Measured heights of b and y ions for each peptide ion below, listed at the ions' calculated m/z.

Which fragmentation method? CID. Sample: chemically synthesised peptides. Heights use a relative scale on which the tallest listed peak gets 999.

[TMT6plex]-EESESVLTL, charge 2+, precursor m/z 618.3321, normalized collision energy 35
233.150,388 "y2"
346.234,166 "y3"
445.302,166 "y4"
532.334,56 "y5"
575.287,56 "b3"
791.362,56 "b5"
890.430,610 "b6"
1003.515,999 "b7"

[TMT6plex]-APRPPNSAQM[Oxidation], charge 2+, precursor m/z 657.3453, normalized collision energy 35
301.207,428 "b1"
554.361,143 "b3"
574.822,999 "b9(2+)"
760.329,143 "y7"
949.542,285 "b7"
1013.483,428 "y9"
1020.579,143 "b8"

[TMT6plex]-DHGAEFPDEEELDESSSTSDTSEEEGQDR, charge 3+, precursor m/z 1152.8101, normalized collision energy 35
345.197,111 "b1"
418.204,22 "y3"
443.716,67 "b6(2+)"
475.226,155 "y4"
482.256,89 "b2"
492.243,67 "b7(2+)"
525.720,44 "y9(2+)"
539.278,67 "b3"
549.756,44 "b8(2+)"
583.234,22 "y10(2+)"
604.269,89 "y5"
610.315,89 "b4"
614.278,111 "b9(2+)"
677.274,44 "y12(2+)"
678.799,44 "b10(2+)"
720.790,44 "y13(2+)"
733.311,311 "y6"
739.357,289 "b5"
743.320,533 "b11(2+)"
764.306,67 "y14(2+)"
799.862,244 "b12(2+)"
807.822,133 "y15(2+)"
857.376,999 "b13(2+)"
862.354,155 "y7"
872.343,133 "y16(2+)"
886.426,777 "b6"
921.897,400 "b14(2+)"
929.857,89 "y17(2+)"
949.386,422 "y8"
965.413,400 "b15(2+)"
983.478,89 "b7"
986.398,67 "y18(2+)"
1008.929,133 "b16(2+)"
1050.433,355 "y9"
1052.445,178 "b17(2+)"
1098.505,422 "b8"
1102.969,178 "b18(2+)"
1115.441,133 "y20(2+)"
1165.460,200 "y10"
1179.962,111 "y21(2+)"
1203.998,333 "b20(2+)"
1227.548,133 "b9"
1252.492,333 "y11"
1254.522,244 "b21(2+)"
1286.002,377 "y23(2+)"
1298.038,89 "b22(2+)"
1353.540,377 "y12"
1356.591,111 "b10"
1359.536,133 "y24(2+)"
1362.560,178 "b23(2+)"
1427.081,178 "b24(2+)"
1440.572,333 "y13"
1459.576,133 "y26(2+)"
1485.633,178 "b11"
1488.087,67 "y27(2+)"
1491.602,222 "b25(2+)"
1520.113,67 "b26(2+)"
1527.604,244 "y14"
1556.616,67 "y28(2+)"
1584.142,89 "b27(2+)"
1598.717,111 "b12"
1614.636,244 "y15"
1641.656,133 "b28(2+)"
1713.744,111 "b13"
1743.679,111 "y16"
1842.787,22 "b14"
1858.706,67 "y17"
1929.819,133 "b15"
1971.790,22 "y18"

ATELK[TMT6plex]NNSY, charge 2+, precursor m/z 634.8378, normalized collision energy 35
182.081,20 "y1"
269.113,80 "y2"
302.135,40 "b3"
383.156,50 "y3"
386.742,30 "b5(2+)"
415.219,70 "b4"
443.763,40 "b6(2+)"
484.274,220 "y6(2+)"
497.199,170 "y4"
500.785,250 "b7(2+)"
544.301,999 "b8(2+)"
548.795,300 "y7(2+)"
599.319,110 "y8(2+)"
772.477,370 "b5"
854.457,240 "y5"
886.520,150 "b6"
967.541,120 "y6"
1000.562,80 "b7"
1087.594,20 "b8"
1096.584,20 "y7"

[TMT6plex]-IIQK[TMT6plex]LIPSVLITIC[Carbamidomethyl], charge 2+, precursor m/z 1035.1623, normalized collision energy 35
343.254,27 "b1"
393.180,27 "y3"
456.338,27 "b2"
506.264,14 "y4"
584.397,260 "b3"
619.348,14 "y5"
676.458,68 "b8(2+)"
725.992,164 "b9(2+)"
782.534,616 "b10(2+)"
807.497,14 "y12(2+)"
839.076,999 "b11(2+)"
864.039,27 "y13(2+)"
889.600,876 "b12(2+)"
902.502,233 "y8"
941.655,55 "b4"
946.142,96 "b13(2+)"
1015.586,27 "y9"
1054.739,68 "b5"
1167.823,643 "b6"
1351.908,27 "b8"
1450.976,82 "b9"
1564.060,82 "b10"
1677.144,96 "b11"
1727.070,14 "y13"
1778.192,41 "b12"